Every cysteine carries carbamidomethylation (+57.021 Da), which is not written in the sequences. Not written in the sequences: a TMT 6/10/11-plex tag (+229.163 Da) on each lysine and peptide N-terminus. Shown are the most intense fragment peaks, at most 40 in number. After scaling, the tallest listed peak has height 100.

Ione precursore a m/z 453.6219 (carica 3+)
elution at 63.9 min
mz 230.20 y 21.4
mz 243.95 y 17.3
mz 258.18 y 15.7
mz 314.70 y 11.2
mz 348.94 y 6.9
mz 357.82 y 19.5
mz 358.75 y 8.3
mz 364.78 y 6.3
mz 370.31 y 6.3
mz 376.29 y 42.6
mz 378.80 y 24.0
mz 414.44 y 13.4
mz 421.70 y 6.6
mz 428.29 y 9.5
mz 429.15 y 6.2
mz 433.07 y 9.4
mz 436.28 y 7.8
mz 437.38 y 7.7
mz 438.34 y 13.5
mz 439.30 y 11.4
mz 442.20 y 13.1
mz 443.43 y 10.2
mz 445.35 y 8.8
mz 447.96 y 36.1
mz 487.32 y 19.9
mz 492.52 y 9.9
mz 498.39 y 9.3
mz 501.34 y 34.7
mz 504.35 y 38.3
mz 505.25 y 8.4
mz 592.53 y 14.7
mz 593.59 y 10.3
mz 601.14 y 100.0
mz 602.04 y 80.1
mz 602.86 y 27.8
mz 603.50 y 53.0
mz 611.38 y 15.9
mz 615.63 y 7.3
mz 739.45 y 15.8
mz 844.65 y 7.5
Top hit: RELQVQK
Certainty: 99%
Elemental formula: C54[13C]8H109N15[15N]2O16
Monoisotopic mass: 1357.8447 Da
Matched intensity: 36%
Bonds covered: 5 of 6
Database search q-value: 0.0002
Taxon: Homo sapiens
Measured neutral mass: 1357.844 Da
What each peak is:
y1	376.29
y2	504.35
y3	603.50
y5	844.65
b2 2+	258.18
b3 2+	314.70
b4 2+	378.80
b5 2+	428.29
b6 2+	492.52
b2-NH3	498.39
b3-NH3	611.38
p-H2O 3+	447.96
y2 13C	505.25

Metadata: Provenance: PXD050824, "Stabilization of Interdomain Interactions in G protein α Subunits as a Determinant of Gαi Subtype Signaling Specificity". Species of origin: Homo sapiens. Proteolytic enzyme: trypsin. Spectra were recorded on Orbitrap Fusion using CID fragmentation. Low-resolution MS/MS; allow 0.5 m/z on fragment masses.